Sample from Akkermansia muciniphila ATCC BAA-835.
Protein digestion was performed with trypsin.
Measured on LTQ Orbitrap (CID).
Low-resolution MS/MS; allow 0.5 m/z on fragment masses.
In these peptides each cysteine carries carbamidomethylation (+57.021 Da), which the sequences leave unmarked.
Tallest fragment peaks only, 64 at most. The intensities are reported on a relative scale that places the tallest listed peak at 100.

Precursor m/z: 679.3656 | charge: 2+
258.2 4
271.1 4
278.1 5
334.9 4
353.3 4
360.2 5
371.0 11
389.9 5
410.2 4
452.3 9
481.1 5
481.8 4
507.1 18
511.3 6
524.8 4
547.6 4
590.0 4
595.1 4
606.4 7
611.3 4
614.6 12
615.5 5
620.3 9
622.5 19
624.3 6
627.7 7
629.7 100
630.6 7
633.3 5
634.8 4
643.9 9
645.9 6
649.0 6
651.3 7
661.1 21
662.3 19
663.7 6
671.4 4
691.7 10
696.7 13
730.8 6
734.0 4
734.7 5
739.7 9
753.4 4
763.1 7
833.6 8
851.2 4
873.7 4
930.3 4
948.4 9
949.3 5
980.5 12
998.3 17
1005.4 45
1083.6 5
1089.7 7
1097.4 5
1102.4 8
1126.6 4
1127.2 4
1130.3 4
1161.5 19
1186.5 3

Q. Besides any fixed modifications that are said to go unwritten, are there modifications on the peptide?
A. No, nothing to report.

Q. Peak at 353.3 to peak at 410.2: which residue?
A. The peaks are 56.9 apart, matching glycine (G) with residue mass 57.0.

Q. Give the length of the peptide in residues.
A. A total of 14 residues.

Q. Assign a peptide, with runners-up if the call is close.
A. VPGVGDVQVFGAGR
Match confidence: 99%

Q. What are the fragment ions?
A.
353.3  b(4)
360.2  y(4)
410.2  b(5)
507.1  y(5) or b(6)-H2O
624.3  b(7)
629.7  y(13)++
833.6  y(8)
930.3  y(9)-H2O
948.4  y(9)
949.3  y(9) M+1
980.5  b(10)-H2O
998.3  b(10)
1005.4  y(10)
1126.6  b(12)
1161.5  y(12)

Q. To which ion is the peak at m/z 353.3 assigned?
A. mz=353.3; ion=b(4); description=the first 4 residues (VPGV), charge 1+

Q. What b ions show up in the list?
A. b4, b5, b7, b10 and b12.

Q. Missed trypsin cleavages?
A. It has none.

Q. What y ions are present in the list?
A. y4, y8, y9, y10, y12 and y13.